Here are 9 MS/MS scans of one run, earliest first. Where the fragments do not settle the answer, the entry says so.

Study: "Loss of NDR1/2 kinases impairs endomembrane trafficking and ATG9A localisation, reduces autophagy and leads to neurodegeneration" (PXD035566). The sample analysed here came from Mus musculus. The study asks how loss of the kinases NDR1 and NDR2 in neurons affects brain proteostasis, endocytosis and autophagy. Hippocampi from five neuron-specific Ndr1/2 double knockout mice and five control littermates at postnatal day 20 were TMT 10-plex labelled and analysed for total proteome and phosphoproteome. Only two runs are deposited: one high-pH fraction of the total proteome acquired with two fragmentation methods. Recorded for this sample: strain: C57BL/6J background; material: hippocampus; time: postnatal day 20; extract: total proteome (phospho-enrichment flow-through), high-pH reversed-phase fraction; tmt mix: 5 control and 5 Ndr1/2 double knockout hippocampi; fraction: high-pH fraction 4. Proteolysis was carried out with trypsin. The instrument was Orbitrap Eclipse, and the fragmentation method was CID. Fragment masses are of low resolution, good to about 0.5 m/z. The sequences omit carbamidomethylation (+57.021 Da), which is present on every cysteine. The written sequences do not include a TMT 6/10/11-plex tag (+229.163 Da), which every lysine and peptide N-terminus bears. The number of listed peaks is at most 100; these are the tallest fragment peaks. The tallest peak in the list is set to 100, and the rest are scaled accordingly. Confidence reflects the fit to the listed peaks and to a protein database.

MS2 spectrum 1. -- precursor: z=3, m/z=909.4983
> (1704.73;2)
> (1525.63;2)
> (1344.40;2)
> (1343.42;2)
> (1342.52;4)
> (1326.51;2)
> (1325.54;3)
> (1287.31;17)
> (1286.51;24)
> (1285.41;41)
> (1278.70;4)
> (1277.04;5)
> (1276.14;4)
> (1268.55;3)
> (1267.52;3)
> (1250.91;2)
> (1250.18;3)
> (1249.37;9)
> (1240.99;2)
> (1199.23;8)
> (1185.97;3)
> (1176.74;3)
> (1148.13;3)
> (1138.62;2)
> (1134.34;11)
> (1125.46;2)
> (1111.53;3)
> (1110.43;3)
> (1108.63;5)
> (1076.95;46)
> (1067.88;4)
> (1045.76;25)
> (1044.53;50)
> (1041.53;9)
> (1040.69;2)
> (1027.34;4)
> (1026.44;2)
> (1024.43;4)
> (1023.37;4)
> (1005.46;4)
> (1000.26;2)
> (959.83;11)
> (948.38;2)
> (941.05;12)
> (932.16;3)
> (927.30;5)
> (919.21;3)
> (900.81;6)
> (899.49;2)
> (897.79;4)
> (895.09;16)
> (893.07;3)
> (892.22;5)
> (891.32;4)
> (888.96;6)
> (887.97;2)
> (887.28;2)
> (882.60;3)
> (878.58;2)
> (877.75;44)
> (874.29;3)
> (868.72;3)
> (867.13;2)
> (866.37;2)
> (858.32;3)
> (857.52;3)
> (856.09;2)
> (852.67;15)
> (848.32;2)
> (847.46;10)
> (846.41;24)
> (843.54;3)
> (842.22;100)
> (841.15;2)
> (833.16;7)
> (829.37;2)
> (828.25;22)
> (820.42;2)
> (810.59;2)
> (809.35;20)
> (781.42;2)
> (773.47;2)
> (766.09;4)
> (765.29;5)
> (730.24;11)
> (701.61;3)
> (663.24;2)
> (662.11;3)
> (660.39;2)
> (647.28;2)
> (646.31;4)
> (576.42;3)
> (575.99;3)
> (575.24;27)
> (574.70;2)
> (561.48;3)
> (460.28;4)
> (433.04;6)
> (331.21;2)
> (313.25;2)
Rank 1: TEDAYTISSAGKPTPSTQGK (99%)
Labelled peaks:
* 331.21 = b(1)
* 460.28 = b(2)
* 575.24 = b(3)
* 646.31 = b(4)
* 647.28 = b(4) isotope
* 730.24 = y(10)++
* 809.35 = b(5)
* 842.22 = b(12)++
* 846.41 = y(6)
* 847.46 = y(6) isotope
* 852.67 = y(13)++
* 941.05 = b(14)++
* 959.83 = y(15)++
* 1005.46 = b(7)-H2O
* 1023.37 = b(7)
* 1026.44 = y(8)-H2O
* 1041.53 = y(16)++
* 1044.53 = y(8)
* 1076.95 = y(17)++
* 1110.43 = b(8)
* 1111.53 = b(8) isotope
* 1134.34 = y(18)++
* 1268.55 = b(10)
* 1325.54 = b(11)
* 1326.51 = b(11) isotope

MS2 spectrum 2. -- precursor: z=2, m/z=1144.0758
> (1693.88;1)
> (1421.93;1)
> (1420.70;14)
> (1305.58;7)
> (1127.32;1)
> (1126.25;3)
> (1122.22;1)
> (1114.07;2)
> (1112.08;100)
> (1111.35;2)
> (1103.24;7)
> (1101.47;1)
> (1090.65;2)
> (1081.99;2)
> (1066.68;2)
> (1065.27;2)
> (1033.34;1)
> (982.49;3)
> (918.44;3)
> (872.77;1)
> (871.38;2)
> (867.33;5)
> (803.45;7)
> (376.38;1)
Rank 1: LAEQAERYDDMAAAM(ox)K (50%) / LAEQAERYDDMASAMK (35%) / LAEQAERYDDM(ox)AAAMK (10%)
Labelled peaks (best match):
* 376.38 = y(1)
* 867.33 = y(6)
* 982.49 = y(7)
* 1305.58 = b(9)
* 1420.70 = b(10)
* 1693.88 = b(13)

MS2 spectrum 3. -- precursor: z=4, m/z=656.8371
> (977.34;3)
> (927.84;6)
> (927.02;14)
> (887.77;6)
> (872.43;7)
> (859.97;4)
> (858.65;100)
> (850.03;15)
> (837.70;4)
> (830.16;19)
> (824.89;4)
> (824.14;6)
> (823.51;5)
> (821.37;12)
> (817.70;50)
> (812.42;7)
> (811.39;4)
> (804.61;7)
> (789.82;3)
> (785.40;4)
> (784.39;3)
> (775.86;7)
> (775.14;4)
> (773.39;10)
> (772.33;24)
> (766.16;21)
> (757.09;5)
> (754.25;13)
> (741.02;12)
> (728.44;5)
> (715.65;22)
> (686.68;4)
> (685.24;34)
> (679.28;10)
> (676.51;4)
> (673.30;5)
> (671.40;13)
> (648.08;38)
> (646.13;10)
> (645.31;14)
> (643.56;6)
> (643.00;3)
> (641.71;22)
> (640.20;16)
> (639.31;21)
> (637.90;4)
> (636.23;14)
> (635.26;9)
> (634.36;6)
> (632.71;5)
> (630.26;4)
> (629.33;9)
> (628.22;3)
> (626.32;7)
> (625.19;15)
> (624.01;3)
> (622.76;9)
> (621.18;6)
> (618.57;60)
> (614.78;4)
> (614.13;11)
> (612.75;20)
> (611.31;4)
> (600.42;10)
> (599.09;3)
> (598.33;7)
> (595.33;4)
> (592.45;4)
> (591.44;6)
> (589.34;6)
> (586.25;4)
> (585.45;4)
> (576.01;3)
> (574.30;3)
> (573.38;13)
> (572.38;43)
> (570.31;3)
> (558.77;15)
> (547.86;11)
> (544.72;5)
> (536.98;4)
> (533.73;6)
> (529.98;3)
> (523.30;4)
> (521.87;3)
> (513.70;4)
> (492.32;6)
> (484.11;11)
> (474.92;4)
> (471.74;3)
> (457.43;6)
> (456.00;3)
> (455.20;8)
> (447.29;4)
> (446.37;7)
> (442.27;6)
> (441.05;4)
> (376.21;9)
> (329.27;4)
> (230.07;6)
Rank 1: GGLDVTHGQTGVESVYTTFRDR (99%)
Labelled peaks:
* 457.43 = b(3)
* 484.11 = b(8)++
* 547.86 = b(9)++ or y(14)-H2O+++
* 572.38 = b(4)
* 573.38 = b(4) isotope
* 618.57 = y(16)+++
* 671.40 = b(5)
* 685.24 = y(18)+++
* 715.65 = y(12)++
* 741.02 = b(13)++
* 766.16 = y(13)++
* 772.33 = b(6)
* 773.39 = b(6) isotope
* 817.70 = b(21)+++
* 830.16 = y(14)++
* 858.65 = y(15)++
* 927.02 = y(16)++

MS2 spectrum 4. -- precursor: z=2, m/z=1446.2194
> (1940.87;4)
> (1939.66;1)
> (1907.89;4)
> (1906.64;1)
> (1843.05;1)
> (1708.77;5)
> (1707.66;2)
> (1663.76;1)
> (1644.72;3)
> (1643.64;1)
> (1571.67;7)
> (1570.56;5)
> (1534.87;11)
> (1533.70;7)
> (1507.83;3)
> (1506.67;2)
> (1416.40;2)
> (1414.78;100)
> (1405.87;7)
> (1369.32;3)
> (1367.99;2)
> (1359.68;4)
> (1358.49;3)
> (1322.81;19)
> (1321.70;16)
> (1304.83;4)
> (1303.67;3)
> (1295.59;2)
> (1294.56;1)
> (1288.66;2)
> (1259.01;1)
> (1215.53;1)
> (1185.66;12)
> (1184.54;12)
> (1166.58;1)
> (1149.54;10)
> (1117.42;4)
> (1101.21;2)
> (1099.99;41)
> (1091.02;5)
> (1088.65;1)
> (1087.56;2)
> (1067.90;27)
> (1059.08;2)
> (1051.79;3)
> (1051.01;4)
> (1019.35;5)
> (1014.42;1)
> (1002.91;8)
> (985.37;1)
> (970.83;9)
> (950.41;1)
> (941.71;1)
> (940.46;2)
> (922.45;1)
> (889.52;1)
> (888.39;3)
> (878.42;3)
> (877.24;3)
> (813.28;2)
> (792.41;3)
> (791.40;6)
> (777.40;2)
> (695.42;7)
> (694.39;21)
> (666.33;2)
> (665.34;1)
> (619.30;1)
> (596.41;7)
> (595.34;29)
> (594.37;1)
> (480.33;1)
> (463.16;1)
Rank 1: SYDVPPPPM(ox)EPDHPFYSNISK (99%)
Labelled peaks:
* 595.34 = b(3)
* 596.41 = b(3) isotope
* 694.39 = b(4)
* 695.42 = b(4) isotope
* 777.40 = y(5)
* 791.40 = b(5)
* 792.41 = b(5) isotope
* 888.39 = b(6)
* 889.52 = b(6) isotope
* 1051.01 = y(16)++
* 1087.56 = y(7)
* 1088.65 = y(7) isotope
* 1099.99 = y(17)++
* 1149.54 = y(18)++ or b(18)-H2O++
* 1184.54 = y(8)
* 1303.67 = y(9)-H2O
* 1321.70 = y(9)
* 1358.49 = b(10)
* 1533.70 = y(11)
* 1570.56 = b(12)
* 1644.72 = y(12)-H2O
* 1707.66 = b(13)

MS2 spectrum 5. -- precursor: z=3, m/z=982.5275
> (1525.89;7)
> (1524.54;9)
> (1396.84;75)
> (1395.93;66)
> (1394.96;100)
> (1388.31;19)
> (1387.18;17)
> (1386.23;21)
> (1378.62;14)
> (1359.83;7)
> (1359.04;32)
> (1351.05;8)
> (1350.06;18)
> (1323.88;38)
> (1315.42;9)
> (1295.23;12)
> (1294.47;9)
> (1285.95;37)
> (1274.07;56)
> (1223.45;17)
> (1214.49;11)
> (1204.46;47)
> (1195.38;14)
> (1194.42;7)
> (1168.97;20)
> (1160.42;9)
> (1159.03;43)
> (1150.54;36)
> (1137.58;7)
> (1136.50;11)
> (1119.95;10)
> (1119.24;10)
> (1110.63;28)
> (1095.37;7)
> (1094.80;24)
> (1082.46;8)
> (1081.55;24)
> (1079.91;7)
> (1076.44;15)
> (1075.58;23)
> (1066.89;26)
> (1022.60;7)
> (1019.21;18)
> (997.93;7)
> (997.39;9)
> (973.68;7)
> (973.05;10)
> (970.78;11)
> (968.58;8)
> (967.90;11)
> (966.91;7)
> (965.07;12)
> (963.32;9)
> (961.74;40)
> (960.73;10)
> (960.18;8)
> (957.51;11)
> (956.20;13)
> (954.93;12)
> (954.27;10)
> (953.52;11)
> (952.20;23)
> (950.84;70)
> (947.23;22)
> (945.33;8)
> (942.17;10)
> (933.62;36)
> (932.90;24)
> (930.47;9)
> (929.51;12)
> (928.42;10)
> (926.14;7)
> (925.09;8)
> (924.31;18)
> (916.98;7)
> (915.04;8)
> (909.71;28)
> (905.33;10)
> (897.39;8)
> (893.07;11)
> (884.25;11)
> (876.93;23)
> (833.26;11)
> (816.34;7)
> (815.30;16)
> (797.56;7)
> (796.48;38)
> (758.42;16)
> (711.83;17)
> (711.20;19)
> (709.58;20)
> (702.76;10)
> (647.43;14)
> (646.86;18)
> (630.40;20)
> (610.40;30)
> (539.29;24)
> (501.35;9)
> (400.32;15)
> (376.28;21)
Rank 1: AVTEQGHELSNEERNLLSVAYK (99%)
Labelled peaks:
* 376.28 = y(1)
* 400.32 = b(2)
* 501.35 = b(3)
* 539.29 = y(2)
* 610.40 = y(3)
* 630.40 = b(4)
* 709.58 = y(4)
* 758.42 = b(5)
* 796.48 = y(5)
* 797.56 = y(5) isotope
* 815.30 = b(6)
* 816.34 = b(6) isotope
* 833.26 = y(12)++
* 905.33 = b(14)++
* 909.71 = y(6)
* 932.90 = y(14)++
* 997.93 = y(15)++
* 1019.21 = b(16)++
* 1022.60 = y(7)
* 1075.58 = b(17)++
* 1081.55 = b(8)
* 1082.46 = b(8) isotope
* 1094.80 = y(17)++
* 1119.24 = b(18)++
* 1136.50 = y(8)
* 1137.58 = y(8) isotope
* 1159.03 = y(18)++
* 1168.97 = b(19)++
* 1194.42 = b(9)
* 1204.46 = b(20)++
* 1223.45 = y(19)++
* 1274.07 = y(20)++
* 1285.95 = b(21)++

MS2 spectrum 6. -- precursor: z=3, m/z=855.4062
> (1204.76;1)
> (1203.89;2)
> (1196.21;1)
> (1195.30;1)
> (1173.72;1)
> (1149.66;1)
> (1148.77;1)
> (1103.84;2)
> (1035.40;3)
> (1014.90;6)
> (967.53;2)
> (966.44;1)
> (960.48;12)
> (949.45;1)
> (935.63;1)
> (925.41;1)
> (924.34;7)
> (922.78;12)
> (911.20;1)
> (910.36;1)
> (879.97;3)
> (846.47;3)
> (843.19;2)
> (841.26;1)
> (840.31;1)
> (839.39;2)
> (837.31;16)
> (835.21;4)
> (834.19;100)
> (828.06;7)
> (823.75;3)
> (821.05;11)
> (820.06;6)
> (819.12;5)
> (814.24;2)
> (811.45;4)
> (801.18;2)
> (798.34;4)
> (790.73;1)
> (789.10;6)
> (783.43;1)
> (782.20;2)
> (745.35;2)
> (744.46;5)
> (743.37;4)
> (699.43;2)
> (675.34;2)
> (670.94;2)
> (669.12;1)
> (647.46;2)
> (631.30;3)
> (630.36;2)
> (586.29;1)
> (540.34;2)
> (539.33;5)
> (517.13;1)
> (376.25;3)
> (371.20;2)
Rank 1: QSNSYDMFM(ox)RGEEILSGAQR (50%) / QSNSYDM(ox)FMRGEEILSGAQR (40%)
Labelled peaks (best match):
* 631.30 = y(6)
* 821.05 = y(14)++
* 837.31 = b(12)-H2O++
* 846.47 = b(12)++
* 924.34 = b(6)
* 925.41 = b(6) isotope
* 967.53 = b(14)++

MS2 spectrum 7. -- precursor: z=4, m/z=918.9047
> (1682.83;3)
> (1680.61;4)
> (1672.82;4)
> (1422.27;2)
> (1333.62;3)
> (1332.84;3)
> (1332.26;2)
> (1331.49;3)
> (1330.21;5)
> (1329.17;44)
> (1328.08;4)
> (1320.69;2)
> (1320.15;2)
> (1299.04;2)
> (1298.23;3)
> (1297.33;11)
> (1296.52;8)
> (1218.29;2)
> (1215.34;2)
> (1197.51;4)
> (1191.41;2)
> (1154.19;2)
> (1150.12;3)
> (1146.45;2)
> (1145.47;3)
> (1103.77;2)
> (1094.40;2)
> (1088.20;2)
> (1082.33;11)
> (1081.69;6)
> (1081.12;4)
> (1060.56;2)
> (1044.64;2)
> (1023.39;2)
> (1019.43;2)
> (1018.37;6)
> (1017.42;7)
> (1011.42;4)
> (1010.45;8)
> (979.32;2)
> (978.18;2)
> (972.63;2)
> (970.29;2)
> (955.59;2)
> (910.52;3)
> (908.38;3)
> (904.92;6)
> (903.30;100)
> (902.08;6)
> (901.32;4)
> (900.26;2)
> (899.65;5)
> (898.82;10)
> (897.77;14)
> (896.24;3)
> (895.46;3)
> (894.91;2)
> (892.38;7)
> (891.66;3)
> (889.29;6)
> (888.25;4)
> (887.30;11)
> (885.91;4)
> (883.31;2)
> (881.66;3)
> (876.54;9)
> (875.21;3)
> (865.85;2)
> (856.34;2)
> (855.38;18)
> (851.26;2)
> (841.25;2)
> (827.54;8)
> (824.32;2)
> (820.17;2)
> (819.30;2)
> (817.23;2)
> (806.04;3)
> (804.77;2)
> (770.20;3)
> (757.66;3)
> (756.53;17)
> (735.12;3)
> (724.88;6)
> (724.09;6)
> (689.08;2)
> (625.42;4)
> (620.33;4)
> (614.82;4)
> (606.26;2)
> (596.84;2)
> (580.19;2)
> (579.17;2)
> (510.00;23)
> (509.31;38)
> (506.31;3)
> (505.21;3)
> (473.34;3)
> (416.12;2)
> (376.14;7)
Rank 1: GRAQPYDPNFYDETYDYGGFTMM(ox)FDDRR (65%) / GRAQPYDPNFYDETYDYGGFTM(ox)MFDDRR (25%)
Labelled peaks (best match):
* 509.31 = b(7)++
* 756.53 = y(12)++
* 855.38 = y(6)
* 856.34 = y(6) isotope
* 887.30 = y(14)-NH3++
* 895.46 = y(14)++
* 1010.45 = y(16)++
* 1017.42 = b(7)
* 1018.37 = b(7) isotope
* 1191.41 = b(18)++
* 1331.49 = y(11)-NH3

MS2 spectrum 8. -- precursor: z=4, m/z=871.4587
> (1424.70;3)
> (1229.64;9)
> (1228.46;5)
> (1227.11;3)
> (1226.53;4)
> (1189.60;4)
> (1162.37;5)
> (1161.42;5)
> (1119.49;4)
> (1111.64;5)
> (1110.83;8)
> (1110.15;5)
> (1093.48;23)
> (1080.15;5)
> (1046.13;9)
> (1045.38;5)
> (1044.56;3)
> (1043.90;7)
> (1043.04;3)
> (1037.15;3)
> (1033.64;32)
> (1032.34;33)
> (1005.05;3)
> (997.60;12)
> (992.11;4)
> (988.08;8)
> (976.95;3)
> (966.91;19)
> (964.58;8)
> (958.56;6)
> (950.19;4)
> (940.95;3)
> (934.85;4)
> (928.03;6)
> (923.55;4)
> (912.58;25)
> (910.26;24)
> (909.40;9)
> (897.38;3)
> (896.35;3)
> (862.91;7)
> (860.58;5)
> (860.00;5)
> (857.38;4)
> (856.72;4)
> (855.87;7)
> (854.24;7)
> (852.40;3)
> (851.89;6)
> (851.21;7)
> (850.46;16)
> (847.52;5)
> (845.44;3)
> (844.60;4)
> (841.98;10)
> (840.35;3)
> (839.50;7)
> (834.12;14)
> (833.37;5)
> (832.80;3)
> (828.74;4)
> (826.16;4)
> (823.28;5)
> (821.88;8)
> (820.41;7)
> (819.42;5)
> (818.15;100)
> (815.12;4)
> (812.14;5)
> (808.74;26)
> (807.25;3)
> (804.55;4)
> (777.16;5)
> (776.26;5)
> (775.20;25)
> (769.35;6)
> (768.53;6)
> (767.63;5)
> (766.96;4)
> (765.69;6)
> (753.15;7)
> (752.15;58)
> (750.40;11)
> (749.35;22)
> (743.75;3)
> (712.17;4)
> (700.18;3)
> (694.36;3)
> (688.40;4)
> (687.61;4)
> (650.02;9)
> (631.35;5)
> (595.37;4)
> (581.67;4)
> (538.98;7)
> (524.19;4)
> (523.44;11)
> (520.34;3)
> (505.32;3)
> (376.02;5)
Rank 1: SFEGRELLVIELSDNPGVHEPGEPEFK (99%)
Labelled peaks:
* 376.02 = y(1)
* 523.44 = y(2)
* 650.02 = b(4) or y(9)++
* 749.35 = y(4)
* 750.40 = y(4) isotope
* 752.15 = b(11)++
* 808.74 = b(12)++
* 818.15 = b(20)+++
* 850.46 = y(21)+++ or b(21)+++
* 909.40 = b(14)++
* 966.91 = b(15)++
* 1032.34 = y(7)
* 1093.48 = b(18)++

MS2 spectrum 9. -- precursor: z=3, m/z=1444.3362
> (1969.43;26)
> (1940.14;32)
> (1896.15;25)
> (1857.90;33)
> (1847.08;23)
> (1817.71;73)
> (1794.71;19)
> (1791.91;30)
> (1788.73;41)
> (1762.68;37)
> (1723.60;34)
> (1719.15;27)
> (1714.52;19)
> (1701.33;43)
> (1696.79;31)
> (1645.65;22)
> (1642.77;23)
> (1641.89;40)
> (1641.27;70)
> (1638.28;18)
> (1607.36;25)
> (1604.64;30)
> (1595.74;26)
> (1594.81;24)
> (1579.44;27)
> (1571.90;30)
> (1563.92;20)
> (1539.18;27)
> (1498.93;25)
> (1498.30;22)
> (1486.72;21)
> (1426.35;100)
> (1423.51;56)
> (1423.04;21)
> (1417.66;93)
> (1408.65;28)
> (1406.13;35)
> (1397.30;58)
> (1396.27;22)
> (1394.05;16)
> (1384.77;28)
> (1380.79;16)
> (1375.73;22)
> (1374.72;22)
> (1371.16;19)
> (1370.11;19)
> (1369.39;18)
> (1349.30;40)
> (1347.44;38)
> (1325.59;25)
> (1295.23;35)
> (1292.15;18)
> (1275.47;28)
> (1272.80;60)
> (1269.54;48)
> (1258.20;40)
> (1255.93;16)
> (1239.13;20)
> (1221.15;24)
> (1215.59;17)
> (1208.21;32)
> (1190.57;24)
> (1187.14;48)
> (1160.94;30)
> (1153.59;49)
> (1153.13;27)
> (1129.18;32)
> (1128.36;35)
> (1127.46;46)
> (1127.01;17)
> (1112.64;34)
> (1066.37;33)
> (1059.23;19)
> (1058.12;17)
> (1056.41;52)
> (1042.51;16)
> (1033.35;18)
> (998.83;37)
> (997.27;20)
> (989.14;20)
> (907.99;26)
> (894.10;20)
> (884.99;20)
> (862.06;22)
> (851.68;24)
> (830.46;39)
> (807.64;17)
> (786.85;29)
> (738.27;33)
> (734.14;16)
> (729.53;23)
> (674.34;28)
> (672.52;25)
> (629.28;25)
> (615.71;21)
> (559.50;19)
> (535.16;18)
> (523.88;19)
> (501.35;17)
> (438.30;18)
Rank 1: SLGQNPTEAELQDM(ox)INEVDADGNGTIDFPEFLTMM(ox)AR (50%) / SLGQNPTEAELQDM(ox)INEVDADGNGTIDFPEFLTM(ox)MAR (40%)
Labelled peaks (best match):
* 523.88 = y(4)
* 738.27 = y(6)
* 997.27 = y(8)-NH3
* 1056.41 = b(8)
* 1059.23 = y(19)++
* 1127.46 = b(9)
* 1128.36 = b(9) isotope
* 1258.20 = y(10) or b(21)++
* 1408.65 = y(25)-H2O++
* 1417.66 = y(25)++
* 1423.51 = b(25)++
* 1486.72 = y(12)
* 1595.74 = b(13)-NH3
* 1638.28 = y(29)++
* 1723.60 = b(30)++